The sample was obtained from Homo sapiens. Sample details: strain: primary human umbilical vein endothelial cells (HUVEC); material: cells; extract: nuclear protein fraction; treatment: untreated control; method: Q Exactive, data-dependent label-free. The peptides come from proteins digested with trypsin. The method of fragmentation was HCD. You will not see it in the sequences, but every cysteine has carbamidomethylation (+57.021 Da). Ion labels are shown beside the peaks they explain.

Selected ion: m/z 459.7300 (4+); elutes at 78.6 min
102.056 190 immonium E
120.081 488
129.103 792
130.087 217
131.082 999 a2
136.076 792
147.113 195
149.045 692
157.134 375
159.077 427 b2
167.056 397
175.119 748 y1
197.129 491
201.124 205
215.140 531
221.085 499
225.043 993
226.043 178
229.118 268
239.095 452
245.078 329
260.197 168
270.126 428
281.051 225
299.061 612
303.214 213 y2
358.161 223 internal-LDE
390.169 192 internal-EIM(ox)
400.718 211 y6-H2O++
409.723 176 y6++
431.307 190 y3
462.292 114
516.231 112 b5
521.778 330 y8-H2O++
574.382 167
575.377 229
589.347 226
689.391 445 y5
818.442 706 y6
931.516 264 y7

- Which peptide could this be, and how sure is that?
  SALDEIM(ox)EIEEEKKR
Probability: 0.99

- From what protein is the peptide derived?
  DNA/RNA-binding protein KIN17 (KIN, O60870), residues 259 to 273.